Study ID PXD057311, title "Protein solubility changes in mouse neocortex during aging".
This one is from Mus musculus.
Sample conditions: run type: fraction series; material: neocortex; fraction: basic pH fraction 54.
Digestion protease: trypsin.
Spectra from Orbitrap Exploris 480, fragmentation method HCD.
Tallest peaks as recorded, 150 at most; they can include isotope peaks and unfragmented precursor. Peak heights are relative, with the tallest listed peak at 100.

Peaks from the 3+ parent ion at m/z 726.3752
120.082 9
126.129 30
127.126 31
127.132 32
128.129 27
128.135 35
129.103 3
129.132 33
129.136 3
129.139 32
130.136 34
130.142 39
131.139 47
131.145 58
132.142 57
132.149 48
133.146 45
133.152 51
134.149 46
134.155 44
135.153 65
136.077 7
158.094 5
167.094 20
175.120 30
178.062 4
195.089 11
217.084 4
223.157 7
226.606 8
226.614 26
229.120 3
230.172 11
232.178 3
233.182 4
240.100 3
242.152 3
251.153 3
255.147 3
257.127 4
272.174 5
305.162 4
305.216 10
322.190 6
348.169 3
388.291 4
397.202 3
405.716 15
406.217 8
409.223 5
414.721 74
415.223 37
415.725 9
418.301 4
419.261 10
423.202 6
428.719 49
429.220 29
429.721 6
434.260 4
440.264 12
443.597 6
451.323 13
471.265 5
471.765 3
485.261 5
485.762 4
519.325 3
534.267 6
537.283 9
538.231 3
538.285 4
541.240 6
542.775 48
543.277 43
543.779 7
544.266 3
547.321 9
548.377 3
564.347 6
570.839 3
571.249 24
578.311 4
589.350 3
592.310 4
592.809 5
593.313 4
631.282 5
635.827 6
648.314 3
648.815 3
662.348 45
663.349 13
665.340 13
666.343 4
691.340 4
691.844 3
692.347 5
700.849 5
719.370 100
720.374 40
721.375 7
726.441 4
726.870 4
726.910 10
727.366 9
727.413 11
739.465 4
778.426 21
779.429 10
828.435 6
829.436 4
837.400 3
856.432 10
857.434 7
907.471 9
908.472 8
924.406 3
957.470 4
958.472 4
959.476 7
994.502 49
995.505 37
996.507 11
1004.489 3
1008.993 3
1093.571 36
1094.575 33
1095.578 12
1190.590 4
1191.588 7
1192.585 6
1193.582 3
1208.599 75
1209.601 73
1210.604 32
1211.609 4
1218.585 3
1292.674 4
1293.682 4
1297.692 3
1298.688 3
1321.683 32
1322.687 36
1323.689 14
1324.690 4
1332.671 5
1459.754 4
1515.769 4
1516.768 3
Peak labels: 175.12 y1; 322.19 y2; 409.22 y3; 537.28 y4; 665.34 y5; 778.43 y6; 907.47 y7; 994.50 y8; 1093.57 y9; 1208.60 y10; 1321.68 y11; 1515.77 y13; 544.27 y14+++; 419.26 b1; 547.32 b2; 662.35 b3; 719.37 b4; 856.43 b5; 428.72 b5++; 485.26 b6++; 542.78 b7++; 592.31 b8++; 635.83 b9++; 158.09 y1-NH3; 305.16 y2-NH3; 648.31 y5-NH3; 1190.59 y10-H2O; 534.27 b7-NH3++; 691.34 b10-H2O++; 519.33 a2; 828.44 a5; 167.09 internal-GH-CO; 195.09 internal-GH; 217.08 internal-SE; 223.16 internal-HI-CO; 229.12 internal-ID; 242.15 internal-IQ; 251.15 internal-HI; 257.13 internal-QQ; 415.22 internal-IDVS; 423.20 internal-DGHI; 120.08 F immonium; 305.22 whole tag; 126.13 reporter ion; 127.13 reporter ion; 127.13 reporter ion; 128.13 reporter ion; 128.14 reporter ion; 129.13 reporter ion; 129.14 reporter ion; 129.14 reporter ion; 130.14 reporter ion; 130.14 reporter ion; 131.14 reporter ion; 131.15 reporter ion; 132.14 reporter ion; 132.15 reporter ion; 133.15 reporter ion; 133.15 reporter ion; 134.15 reporter ion; 134.16 reporter ion; 135.15 reporter ion; 429.22 b5++ iso1; 429.72 b5++ iso2; 485.76 b6++ iso1; 538.29 y4 iso1; 543.28 b7++ iso1; 543.78 b7++ iso2; 592.81 b8++ iso1; 593.31 b8++ iso2; 663.35 b3 iso1; 666.34 y5 iso1; 691.84 b10-H2O++ iso1; 720.37 b4 iso1; 721.38 b4 iso2; 779.43 y6 iso1; 829.44 a5 iso1; 857.43 b5 iso1; 908.47 y7 iso1; 995.51 y8 iso1; 996.51 y8 iso2; 1094.58 y9 iso1; 1095.58 y9 iso2; 1209.60 y10 iso1; 1210.60 y10 iso2; 1211.61 y10 iso3; 1322.69 y11 iso1; 1323.69 y11 iso2; 1324.69 y11 iso3; 1516.77 y13 iso1
Suggested sequence: [TMTpro]-NQDGHIDVSEIQQSFR
Confidence in the match: 99%
Modifications: a TMTpro tag on the N-terminus
Theoretical neutral mass: 2176.0833 Da
Precursor mass error: +9.4 ppm
Explained intensity: 82%
Bonds covered: 15 of 15
From protein: Mitochondrial adenyl nucleotide antiporter SLC25A23 (Slc25a23, Q6GQS1)
Residues: 91-106
Protein's organism: Mus musculus
Order taken from the database: none